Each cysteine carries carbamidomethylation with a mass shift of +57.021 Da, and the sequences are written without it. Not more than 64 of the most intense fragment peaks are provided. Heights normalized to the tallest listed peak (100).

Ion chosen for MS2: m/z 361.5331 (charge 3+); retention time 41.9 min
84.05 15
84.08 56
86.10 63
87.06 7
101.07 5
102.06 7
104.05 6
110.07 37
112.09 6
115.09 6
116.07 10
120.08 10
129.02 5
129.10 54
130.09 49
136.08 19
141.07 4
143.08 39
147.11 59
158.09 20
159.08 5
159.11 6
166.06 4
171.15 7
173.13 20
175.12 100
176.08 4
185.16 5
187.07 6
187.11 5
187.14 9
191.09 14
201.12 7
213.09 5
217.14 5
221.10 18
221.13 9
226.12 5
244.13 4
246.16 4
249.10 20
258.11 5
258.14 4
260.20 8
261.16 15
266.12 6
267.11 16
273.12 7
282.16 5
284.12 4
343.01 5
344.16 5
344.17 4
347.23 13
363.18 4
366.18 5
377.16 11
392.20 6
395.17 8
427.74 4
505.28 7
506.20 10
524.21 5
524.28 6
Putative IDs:
* VEHQEISLK, high, 99%
PTMs: none; Chemical formula: C47H79N13O16; Share of listed intensity explained: 45%; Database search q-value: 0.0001; Source protein: Probable cell division protein WhiA (whiA, Q7A2U9); Location: 268-276; Species: Staphylococcus aureus; Precursor neutral mass: 1081.577 Da; Order not shown by the fragments: V1-E2, Q4-I6
Peak assignments: 147.11 = y1; 260.20 = y2; 347.23 = y3; 427.74 = y7++; 366.18 = b3; 129.10 = y1-H2O; 130.09 = y1-NH3; 201.12 = a2; 377.16 = internal EHQ-H2O; 395.17 = internal EHQ; 524.21 = internal EHQE; 84.05 = imm E-H2O; 84.08 = imm K-NH3; 86.10 = imm L/I; 101.07 = imm Q; 102.06 = imm E; 110.07 = imm H

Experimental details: Origin (species): Staphylococcus aureus. Conditions of this sample: strain: SA191REV (sequence type 239); material: cells; medium: LB. Digestion protease: trypsin. The mass spectrometer used for acquisition was Q Exactive HF.